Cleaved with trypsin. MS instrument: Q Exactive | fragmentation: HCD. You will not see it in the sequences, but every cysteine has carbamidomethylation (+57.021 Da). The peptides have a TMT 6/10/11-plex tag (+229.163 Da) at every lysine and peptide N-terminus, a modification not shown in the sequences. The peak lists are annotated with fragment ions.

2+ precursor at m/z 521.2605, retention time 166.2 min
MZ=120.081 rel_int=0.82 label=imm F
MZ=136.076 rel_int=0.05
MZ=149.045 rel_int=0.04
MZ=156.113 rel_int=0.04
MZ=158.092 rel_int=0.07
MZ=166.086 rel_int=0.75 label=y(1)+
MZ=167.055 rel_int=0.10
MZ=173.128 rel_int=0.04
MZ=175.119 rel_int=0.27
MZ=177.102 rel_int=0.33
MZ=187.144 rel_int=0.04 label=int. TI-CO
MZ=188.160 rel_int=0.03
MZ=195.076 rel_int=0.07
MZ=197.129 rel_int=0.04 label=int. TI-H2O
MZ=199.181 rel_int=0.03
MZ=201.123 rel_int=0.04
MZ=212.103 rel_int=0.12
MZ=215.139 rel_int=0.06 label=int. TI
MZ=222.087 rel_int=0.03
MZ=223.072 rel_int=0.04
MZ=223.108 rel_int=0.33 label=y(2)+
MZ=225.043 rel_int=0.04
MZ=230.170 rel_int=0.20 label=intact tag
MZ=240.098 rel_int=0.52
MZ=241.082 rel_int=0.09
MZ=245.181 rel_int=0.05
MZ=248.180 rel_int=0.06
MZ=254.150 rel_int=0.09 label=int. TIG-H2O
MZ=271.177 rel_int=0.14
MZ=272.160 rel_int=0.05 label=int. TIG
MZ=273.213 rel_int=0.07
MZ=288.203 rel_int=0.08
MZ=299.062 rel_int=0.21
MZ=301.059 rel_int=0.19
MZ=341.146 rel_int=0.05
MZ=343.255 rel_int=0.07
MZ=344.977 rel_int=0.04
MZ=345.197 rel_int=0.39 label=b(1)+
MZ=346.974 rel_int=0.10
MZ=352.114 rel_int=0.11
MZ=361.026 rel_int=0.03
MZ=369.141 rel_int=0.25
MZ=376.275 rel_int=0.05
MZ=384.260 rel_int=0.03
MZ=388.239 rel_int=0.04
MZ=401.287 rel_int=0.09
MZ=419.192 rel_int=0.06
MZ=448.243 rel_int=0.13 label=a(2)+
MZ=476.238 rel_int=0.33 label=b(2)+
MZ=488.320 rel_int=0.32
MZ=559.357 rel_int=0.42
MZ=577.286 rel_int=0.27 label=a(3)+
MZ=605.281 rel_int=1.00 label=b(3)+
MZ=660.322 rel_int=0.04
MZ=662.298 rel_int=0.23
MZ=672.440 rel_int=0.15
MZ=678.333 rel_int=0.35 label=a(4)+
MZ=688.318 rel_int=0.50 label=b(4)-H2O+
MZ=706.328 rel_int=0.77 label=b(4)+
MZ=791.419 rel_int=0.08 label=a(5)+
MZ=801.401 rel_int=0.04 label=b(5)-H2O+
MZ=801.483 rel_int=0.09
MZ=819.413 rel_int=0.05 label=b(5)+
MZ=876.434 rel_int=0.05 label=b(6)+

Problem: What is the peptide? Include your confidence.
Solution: DMETIGF
Reliability: 98%

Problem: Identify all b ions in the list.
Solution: b1, b2, b3, b4, b5 and b6.